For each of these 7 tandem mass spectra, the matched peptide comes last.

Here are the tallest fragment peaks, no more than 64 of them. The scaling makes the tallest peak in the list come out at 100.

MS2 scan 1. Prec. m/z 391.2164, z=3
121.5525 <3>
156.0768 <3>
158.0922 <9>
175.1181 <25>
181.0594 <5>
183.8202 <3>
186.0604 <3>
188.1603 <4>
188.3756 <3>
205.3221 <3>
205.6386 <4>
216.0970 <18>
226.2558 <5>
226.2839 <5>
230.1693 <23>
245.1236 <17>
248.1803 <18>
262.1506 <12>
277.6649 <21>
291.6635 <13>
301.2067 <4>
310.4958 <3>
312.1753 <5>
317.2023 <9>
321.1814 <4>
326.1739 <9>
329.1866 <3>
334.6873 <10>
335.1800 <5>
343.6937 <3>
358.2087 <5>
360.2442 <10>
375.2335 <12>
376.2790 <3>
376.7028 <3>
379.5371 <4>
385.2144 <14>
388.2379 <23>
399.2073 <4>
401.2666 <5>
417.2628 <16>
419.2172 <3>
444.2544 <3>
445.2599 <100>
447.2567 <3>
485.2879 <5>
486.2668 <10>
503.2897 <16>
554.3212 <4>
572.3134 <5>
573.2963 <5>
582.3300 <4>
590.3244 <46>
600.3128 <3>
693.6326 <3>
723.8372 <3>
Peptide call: [TMT6plex]-SAGHSQISR
Assignment confidence: 0.99
Chemical formula: C45[13C]4H83N16[15N]O16 | Calculated mass: 1170.6308 Da | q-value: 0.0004 | Order not fixed by the main ion series: none
Marked peaks: 445.26 (b3), 590.32 (y5), 175.12 (y1), 388.24 (b2), 230.17 (intact tag), 216.10 (internal SQ), 245.12 (y2-NH3), 503.29 (y4), 417.26 (a3), 385.21 (p-H2O+++), 291.66 (b4++), 262.15 (y2), 375.23 (y3), 486.27 (y4-NH3), 360.24 (a2), 317.20 (b1), 326.17 (b5-H2O++), 158.09 (y1-NH3), 358.21 (y3-NH3), 485.29 (y4-H2O), 572.31 (y5-H2O), 335.18 (b5++), 573.30 (y5-NH3), 399.21 (b6++), 419.22 (y8-H2O++)

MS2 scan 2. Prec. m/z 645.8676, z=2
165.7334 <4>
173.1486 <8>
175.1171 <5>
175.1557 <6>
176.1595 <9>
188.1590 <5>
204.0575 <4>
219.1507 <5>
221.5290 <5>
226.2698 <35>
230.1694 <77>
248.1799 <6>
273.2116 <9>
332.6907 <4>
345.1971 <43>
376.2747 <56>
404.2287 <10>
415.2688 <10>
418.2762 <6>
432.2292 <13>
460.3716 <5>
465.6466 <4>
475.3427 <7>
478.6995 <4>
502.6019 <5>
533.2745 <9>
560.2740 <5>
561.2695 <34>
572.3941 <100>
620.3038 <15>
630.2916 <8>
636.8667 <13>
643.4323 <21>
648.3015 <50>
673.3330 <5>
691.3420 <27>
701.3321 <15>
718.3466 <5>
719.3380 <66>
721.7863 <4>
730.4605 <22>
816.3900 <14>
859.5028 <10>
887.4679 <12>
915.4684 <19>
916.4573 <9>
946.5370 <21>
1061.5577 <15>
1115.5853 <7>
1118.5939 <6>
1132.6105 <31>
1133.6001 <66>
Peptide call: [TMT6plex]-DSESAPVK[TMT6plex]
Assignment confidence: 0.99
Chemical formula: C50[13C]8H97N11[15N]2O19 | Calculated mass: 1289.7233 Da | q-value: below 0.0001 | Order not fixed by the main ion series: none
Marked peaks: 572.39 (y3), 230.17 (intact tag), 719.34 (b5), 376.27 (y1), 648.30 (b4), 345.20 (b1), 561.27 (b3), 691.34 (a5), 730.46 (y5), 643.43 (y4), 946.54 (y7), 701.33 (b5-H2O), 620.30 (a4), 816.39 (b6), 432.23 (b2), 636.87 (p-H2O++), 404.23 (a2), 859.50 (y6), 533.27 (a3), 630.29 (b4-H2O), 475.34 (y2)

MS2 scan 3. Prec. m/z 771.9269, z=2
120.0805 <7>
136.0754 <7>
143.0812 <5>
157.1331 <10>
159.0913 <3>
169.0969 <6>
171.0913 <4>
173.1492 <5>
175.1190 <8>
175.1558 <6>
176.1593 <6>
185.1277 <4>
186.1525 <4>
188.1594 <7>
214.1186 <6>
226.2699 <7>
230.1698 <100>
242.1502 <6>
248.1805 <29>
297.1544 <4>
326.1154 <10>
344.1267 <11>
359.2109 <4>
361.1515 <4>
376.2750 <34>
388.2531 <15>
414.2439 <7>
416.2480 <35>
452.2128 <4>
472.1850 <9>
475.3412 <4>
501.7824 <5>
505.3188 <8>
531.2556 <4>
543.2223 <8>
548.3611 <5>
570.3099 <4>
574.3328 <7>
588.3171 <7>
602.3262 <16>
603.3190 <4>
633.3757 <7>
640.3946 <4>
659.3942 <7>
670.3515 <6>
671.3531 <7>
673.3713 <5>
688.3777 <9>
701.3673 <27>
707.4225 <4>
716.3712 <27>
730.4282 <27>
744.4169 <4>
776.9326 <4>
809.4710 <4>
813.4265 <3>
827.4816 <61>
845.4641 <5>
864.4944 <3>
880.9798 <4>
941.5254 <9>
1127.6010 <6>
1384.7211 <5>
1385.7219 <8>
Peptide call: [TMT6plex]-WWNPPQEK[TMT6plex]
Assignment confidence: 0.99
Chemical formula: C68[13C]8H109N15[15N]2O17 | Calculated mass: 1541.8396 Da | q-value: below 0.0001 | Order not fixed by the main ion series: none
Marked peaks: 230.17 (intact tag), 827.48 (y5), 416.25 (b1), 376.28 (y1), 716.37 (b3), 730.43 (y4), 602.33 (b2), 388.25 (a1), 941.53 (y6), 688.38 (a3), 505.32 (y2), 633.38 (y3), 574.33 (a2), 414.24 (y5++), 1127.60 (y7), 452.21 (internal PPQE), 809.47 (y5-H2O), 159.09 (immonium W), 813.43 (b4)

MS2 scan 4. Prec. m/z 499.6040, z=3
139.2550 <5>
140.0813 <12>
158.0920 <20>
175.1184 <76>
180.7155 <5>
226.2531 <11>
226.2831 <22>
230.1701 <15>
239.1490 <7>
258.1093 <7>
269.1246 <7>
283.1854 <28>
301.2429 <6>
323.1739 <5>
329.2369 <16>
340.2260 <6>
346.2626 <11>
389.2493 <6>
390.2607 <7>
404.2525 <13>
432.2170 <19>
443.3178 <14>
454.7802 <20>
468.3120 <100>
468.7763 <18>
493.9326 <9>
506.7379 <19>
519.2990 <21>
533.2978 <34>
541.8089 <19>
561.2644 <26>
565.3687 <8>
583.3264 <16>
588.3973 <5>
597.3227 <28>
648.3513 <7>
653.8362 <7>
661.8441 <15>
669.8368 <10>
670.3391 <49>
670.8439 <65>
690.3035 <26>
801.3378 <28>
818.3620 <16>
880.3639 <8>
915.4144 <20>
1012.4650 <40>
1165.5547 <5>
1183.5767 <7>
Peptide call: [TMT6plex]-VRPPQEEQER
Assignment confidence: 0.99
Chemical formula: C60[13C]4H106N19[15N]O21 | Calculated mass: 1495.7946 Da | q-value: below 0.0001 | Order not fixed by the main ion series: none
Marked peaks: 468.31 (b2-NH3), 175.12 (y1), 1012.47 (y8), 533.30 (b7++), 801.34 (y6-NH3), 283.19 (b3-NH3++), 597.32 (b8++), 690.30 (y5), 561.26 (y4), 158.09 (y1-NH3), 915.41 (y7), 432.22 (y3), 506.74 (y8++), 468.78 (b6++), 329.24 (b1), 818.36 (y6), 230.17 (intact tag), 661.84 (b9++), 404.25 (b5++), 493.93 (p-NH3+++), 565.37 (b3-NH3), 258.11 (internal QE), 301.24 (a1), 340.23 (b4++)

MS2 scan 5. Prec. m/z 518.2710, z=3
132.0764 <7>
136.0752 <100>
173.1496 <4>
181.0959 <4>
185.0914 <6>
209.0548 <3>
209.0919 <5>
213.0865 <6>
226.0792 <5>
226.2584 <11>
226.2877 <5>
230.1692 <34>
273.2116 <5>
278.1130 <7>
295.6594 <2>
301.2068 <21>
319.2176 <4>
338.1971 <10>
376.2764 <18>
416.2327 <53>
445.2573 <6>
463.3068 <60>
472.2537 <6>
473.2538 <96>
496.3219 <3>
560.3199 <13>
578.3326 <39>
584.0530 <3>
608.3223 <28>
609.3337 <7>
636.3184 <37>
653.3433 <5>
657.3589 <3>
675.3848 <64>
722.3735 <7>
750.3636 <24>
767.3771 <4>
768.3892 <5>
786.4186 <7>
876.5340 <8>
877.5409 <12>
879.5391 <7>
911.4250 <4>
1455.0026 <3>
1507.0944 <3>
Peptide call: [TMT6plex]-ADGYNQPDSK[TMT6plex]
Assignment confidence: 0.99
Chemical formula: C61[13C]8H107N15[15N]2O23 | Calculated mass: 1551.7935 Da | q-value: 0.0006 | Order not fixed by the main ion series: none
Marked peaks: 136.08 (immonium Y), 473.25 (b3), 675.38 (y4), 463.31 (y2), 416.23 (b2), 578.33 (y3), 636.32 (b4), 230.17 (intact tag), 608.32 (a4), 750.36 (b5), 301.21 (b1), 376.28 (y1), 560.32 (y3-H2O), 338.20 (y4++), 278.11 (internal YN), 786.42 (y5-NH3), 445.26 (a3), 185.09 (internal PD-CO), 213.09 (internal PD), 273.21 (a1)

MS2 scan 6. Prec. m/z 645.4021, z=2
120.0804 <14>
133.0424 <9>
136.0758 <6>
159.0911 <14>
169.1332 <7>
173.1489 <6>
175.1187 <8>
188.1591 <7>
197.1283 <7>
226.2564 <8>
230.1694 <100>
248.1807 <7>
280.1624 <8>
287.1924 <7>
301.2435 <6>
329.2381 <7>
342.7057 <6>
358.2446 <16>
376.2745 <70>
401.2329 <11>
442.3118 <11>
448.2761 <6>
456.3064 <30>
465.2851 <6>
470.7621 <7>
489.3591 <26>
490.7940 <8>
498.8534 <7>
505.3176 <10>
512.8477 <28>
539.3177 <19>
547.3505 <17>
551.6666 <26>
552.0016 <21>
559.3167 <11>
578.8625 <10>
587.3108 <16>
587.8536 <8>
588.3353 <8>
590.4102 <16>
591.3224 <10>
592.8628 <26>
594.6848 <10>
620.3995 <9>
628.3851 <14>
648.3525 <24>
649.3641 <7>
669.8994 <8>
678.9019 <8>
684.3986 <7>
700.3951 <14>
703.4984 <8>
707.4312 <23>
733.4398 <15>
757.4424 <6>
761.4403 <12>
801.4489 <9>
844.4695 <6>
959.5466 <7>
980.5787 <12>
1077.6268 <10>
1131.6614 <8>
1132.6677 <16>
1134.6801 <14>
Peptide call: [TMT6plex]-GNWITLK[TMT6plex]
Assignment confidence: 0.99
Chemical formula: C55[13C]8H102N12[15N]2O14 | Calculated mass: 1288.7909 Da | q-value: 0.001 | Order not fixed by the main ion series: none
Marked peaks: 230.17 (intact tag), 376.27 (y1), 489.36 (y2), 590.41 (y3), 587.31 (b3), 159.09 (immonium W), 700.40 (b4), 559.32 (a3), 401.23 (b2), 801.45 (b5), 703.50 (y4), 287.19 (b1)

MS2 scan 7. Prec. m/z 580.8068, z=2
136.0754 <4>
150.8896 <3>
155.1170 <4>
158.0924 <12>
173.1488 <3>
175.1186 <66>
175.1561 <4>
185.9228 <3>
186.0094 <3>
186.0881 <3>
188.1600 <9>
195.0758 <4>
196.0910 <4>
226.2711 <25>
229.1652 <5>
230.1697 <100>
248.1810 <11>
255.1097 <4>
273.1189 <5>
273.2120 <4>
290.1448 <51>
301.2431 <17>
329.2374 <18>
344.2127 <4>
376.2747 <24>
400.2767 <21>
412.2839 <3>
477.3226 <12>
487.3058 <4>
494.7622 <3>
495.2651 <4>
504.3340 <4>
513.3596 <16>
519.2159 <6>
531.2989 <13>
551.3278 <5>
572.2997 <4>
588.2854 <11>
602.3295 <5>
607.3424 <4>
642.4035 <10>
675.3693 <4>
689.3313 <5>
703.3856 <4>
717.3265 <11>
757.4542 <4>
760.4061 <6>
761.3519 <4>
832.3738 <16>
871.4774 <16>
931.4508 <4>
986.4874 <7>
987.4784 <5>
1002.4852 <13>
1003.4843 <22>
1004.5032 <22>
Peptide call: [TMT6plex]-VALENDDR
Assignment confidence: 0.99
Chemical formula: C45[13C]4H82N13[15N]O18 | Calculated mass: 1159.6036 Da | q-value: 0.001 | Order not fixed by the main ion series: N5-D6
Marked peaks: 230.17 (intact tag), 175.12 (y1), 290.14 (y2), 400.28 (b2), 329.24 (b1), 301.24 (a1), 513.36 (b3), 871.48 (b6), 832.37 (y7), 158.09 (y1-NH3), 642.40 (b4), 986.49 (b7), 519.22 (y4), 273.12 (y2-NH3), 572.30 (p-NH3++), 761.35 (y6)

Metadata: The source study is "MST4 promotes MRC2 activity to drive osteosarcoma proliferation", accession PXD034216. Taxon: Homo sapiens. Experimental condition: strain: SaOS-2; material: osteosarcoma cells; tmt mix: MST4 overexpression and empty vector control, three replicates each. The proteins underwent trypsin digestion. Run on Orbitrap Fusion, fragmented with HCD.